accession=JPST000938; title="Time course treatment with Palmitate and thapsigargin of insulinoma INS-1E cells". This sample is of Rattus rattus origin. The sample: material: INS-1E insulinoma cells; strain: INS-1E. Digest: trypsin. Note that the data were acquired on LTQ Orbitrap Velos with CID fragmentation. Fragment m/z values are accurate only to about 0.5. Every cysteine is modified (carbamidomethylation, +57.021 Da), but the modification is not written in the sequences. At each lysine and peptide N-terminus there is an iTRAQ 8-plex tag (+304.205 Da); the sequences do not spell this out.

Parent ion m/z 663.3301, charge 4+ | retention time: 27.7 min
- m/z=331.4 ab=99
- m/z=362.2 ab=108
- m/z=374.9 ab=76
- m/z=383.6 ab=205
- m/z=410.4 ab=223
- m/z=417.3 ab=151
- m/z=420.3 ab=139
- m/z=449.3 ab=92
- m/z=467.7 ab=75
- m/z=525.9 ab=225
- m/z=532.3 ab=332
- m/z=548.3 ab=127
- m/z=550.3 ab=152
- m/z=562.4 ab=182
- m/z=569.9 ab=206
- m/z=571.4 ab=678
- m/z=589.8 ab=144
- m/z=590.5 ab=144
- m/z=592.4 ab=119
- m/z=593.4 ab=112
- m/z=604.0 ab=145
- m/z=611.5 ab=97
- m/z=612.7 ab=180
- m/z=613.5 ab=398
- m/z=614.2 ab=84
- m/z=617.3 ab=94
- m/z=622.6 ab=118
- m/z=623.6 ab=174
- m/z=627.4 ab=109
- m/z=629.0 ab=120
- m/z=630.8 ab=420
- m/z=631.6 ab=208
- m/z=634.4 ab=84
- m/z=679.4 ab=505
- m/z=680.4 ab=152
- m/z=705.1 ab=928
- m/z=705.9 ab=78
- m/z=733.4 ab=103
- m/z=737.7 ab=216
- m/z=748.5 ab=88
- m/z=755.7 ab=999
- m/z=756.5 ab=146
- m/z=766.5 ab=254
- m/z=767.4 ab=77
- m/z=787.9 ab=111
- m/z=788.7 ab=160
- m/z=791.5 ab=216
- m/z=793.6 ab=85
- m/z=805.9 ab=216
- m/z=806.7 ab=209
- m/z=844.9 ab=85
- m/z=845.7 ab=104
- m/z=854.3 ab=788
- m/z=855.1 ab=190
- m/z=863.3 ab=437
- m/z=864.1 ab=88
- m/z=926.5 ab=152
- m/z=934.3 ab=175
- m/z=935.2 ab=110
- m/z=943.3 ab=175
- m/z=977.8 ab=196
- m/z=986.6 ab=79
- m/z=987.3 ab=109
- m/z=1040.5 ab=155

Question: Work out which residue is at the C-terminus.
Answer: That is arginine (R).

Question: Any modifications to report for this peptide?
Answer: No reportable modification.

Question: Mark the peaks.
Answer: 467.7: y5^2, 705.1: y9^2, 755.7: y10^2 +T, 805.9: y11^2 +T, 863.3: y12^2 +N, 943.3: y13^2 +C, 986.6: y14^2 +S, 362.2: b1 +G, 449.3: b2 +S, 550.3: b3 +T, 679.4: b4 +E, 766.5: b5 +S, 926.5: b6 +C, 1040.5: b7 +N, 571.4: b8^2 +T, 748.5: b5-H2O, 532.3: b3-H2O or y6^2, 680.4: b4 M+1, 767.4: b5 M+1

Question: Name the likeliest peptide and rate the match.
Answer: GSTESCNTTTEDEDLKVR
Confidence: secure, 99%
Competing matches: nothing close

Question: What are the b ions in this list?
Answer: b1, b2, b3, b4, b5, b6, b7 and b8.

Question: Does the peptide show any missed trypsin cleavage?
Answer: 1 missed: after K16.

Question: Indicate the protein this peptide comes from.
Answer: Calcium/calmodulin-dependent protein kinase type II subunit gamma (Camk2g, P11730, Rattus norvegicus), residues 378 to 395.